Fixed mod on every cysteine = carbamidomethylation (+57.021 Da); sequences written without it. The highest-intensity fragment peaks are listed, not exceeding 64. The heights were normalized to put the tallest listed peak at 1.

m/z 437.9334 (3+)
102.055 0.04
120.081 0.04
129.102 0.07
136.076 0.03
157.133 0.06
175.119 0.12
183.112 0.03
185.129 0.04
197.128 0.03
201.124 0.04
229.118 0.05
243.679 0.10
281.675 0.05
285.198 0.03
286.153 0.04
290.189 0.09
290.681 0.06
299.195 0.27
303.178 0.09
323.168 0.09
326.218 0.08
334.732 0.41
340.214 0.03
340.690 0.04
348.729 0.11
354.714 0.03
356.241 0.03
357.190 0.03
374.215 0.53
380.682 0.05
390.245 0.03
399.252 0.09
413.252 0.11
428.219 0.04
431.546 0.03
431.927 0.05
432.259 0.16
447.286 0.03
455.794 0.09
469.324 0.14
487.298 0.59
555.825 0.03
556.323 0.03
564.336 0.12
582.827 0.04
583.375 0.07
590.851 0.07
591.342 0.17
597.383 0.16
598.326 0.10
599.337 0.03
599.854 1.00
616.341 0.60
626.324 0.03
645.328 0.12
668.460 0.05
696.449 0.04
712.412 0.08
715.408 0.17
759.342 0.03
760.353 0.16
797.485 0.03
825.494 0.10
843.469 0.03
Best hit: IARKQVEIAQR
Match confidence: 99%
Close rivals: -
PTMs: none
Elemental formula: C56H102N20O16
Precursor error: +0.1 ppm
Share of listed intensity explained: 73%
Bond coverage: 9 of 10
Protein: Argininosuccinate synthase (ASS1, P00966)
Position in protein: 98-108
Taxon: Homo sapiens
Marked peaks:
- 102.055: immonium E
- 157.133: a2
- 175.119: y1
- 185.129: b2
- 201.124: int(VE-CO)
- 229.118: int(VE)
- 286.153: y2-NH3
- 290.189: b5-H2O++
- 290.681: b5-NH3++
- 299.195: b5++
- 303.178: y2
- 340.214: b6-NH3++
- 348.729: b6++
- 356.241: int(ARK)
- 357.190: y3-NH3
- 374.215: y3
- 413.252: b7++
- 431.927: prec-H2O+++
- 432.259: prec-NH3+++
- 469.324: b4
- 487.298: y4
- 555.825: y9-NH3++
- 556.323: y9-NH3++ iso1
- 564.336: y9++
- 590.851: y10-H2O++
- 591.342: y10-NH3++
- 597.383: b5
- 598.326: y5-H2O
- 599.854: y10++
- 616.341: y5
- 668.460: a6
- 696.449: b6
- 715.408: y6
- 825.494: b7
- 843.469: y7

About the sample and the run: Sample origin: Homo sapiens. Peptide fragmentation: HCD.